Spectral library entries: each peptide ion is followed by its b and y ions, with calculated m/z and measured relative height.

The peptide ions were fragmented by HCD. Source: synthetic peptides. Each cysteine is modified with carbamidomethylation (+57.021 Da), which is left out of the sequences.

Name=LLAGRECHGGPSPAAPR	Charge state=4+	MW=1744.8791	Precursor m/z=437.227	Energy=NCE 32
peak,m/z,intensità,assegnazione
1,175.119,0.693,y1+
2,227.175,0.291,b2+
3,256.153,0.352,y5++
4,272.172,0.300,y2+
5,343.209,0.481,y3+
6,414.246,0.900,y4+
7,497.748,0.257,b9++
8,511.299,1.000,y5+
9,526.259,0.269,b10++
10,598.331,0.147,y6+
11,618.301,0.173,b12++
12,695.383,0.247,y7+
13,702.346,0.155,b14++
$$$$

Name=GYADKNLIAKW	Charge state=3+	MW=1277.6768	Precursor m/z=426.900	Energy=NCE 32
peak,m/z,intensità,assegnazione
1,205.097,0.792,y1+
2,221.092,0.560,b2+
3,292.129,0.105,b3+
4,333.192,0.817,y2+
5,404.229,1.000,y3+
6,436.771,0.335,y7++
7,494.285,0.144,y8++
8,517.313,0.384,y4+
9,529.803,0.570,y9++
10,535.251,0.098,b5+
11,630.397,0.179,y5+
12,649.294,0.515,b6+
13,744.440,0.220,y6+
14,762.378,0.361,b7+
15,872.535,0.141,y7+
$$$$

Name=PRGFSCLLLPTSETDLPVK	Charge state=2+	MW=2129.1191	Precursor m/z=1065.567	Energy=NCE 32
peak,m/z,intensità,assegnazione
1,147.113,0.218,y1+
2,246.181,0.091,y2+
3,254.161,0.043,b2+
4,343.234,1.000,y3+
5,456.318,0.435,y4+
6,672.393,0.082,y6+
7,818.398,0.050,b7+
8,837.911,0.125,b15++
9,894.453,0.049,b16++
10,931.482,0.210,b8+
11,1044.566,0.685,b9+
12,1086.568,0.319,y10+
13,1199.652,0.086,y11+
14,1312.736,0.045,y12+
15,1458.741,0.062,b13+
16,1674.816,0.388,b15+
17,1787.900,0.134,b16+
$$$$

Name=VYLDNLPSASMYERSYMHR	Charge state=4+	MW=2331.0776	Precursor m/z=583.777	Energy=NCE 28
peak,m/z,intensità,assegnazione
1,175.119,0.104,y1+
2,263.139,0.123,b2+
3,376.223,0.021,b3+
4,491.250,0.029,b4+
5,538.910,0.392,y13+++
6,571.264,0.077,y8++
7,605.293,0.187,b5+
8,636.784,0.028,y9++
9,680.300,0.198,y10++
10,715.819,0.151,y11++
11,718.377,0.102,b6+
12,759.335,0.367,y12++
13,807.861,1.000,y13++
14,921.425,0.031,y15++
$$$$

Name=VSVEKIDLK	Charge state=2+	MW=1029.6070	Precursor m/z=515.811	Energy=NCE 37
peak,m/z,intensità,assegnazione
1,147.113,0.521,y1+
2,187.108,0.496,b2+
3,260.197,1.000,y2+
4,286.176,0.031,b3+
5,308.705,0.010,y5++
6,373.226,0.029,y6++
7,375.224,0.244,y3+
8,386.216,0.005,b7++
9,415.219,0.071,b4+
10,422.761,0.089,y7++
11,466.277,0.218,y8++
12,488.308,0.234,y4+
13,543.314,0.021,b5+
14,616.403,0.239,y5+
15,656.398,0.046,b6+
16,745.445,0.329,y6+
17,771.425,0.119,b7+
18,844.514,0.156,y7+
19,884.509,0.006,b8+
20,931.546,0.214,y8+
$$$$

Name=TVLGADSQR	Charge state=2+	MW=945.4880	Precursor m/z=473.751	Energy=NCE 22
peak,m/z,intensità,assegnazione
1,175.119,0.010,y1+
2,201.123,0.577,b2+
3,303.178,0.004,y2+
4,314.207,0.112,b3+
5,371.229,0.020,b4+
6,373.693,0.492,y7++
7,390.210,0.032,y3+
8,423.227,0.020,y8++
9,442.266,0.010,b5+
10,505.237,0.071,y4+
11,557.293,0.003,b6+
12,576.274,0.073,y5+
13,633.295,0.477,y6+
14,746.379,1.000,y7+
15,845.448,0.004,y8+
$$$$